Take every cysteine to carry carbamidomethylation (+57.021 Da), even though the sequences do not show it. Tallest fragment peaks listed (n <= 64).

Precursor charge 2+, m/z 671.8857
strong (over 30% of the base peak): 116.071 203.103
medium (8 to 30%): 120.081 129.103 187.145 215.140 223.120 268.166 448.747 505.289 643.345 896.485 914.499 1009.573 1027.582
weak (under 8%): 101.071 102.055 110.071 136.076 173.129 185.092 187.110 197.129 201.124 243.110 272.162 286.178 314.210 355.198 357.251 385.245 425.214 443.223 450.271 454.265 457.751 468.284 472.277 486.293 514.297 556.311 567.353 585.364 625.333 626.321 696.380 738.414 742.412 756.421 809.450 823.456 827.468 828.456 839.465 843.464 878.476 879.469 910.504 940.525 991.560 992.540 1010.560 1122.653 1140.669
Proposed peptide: ITAVTVNQSLLSP - confident, 99%
Modified residues: none | Calculated monoisotopic mass: 1341.7504 Da | Precursor mass error: +4.8 ppm | Share of listed intensity explained: 69% | Source protein: Keratin, type II cytoskeletal 8 (KRT8, P05787) | Taxon: Homo sapiens | Measured neutral mass: 1341.757 Da | Stretches of unproven order: I1-T2, N7-Q8
What each peak is: 116.07 -> y1; 203.10 -> y2; 215.14 -> b2; 286.18 -> b3; 385.25 -> b4; 486.29 -> b5; 585.36 -> b6; 827.47 -> b8; 914.50 -> b9; 1027.58 -> b10; 1140.67 -> b11; 185.09 -> y2-18; 839.47 -> y8-18; 197.13 -> b2-18; 268.17 -> b3-18; 468.28 -> b5-18; 567.35 -> b6-18; 809.45 -> b8-18; 896.49 -> b9-18; 1009.57 -> b10-18; 1010.56 -> b10-17; 1122.65 -> b11-18; 187.15 -> a2; 357.25 -> a4; 173.13 -> int VT-28; 201.12 -> int VT; 243.11 -> int NQ; 272.16 -> int TAV; 314.21 -> int SLL; 443.22 -> int TVNQ; 101.07 -> Q immonium

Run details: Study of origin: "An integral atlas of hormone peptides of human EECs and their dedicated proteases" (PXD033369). The sample was prepared from Homo sapiens. Conditions of this sample: genotype: wild type. Keep in mind that nobody digested this sample with a protease before measuring it. Data acquired on Orbitrap Exploris 480.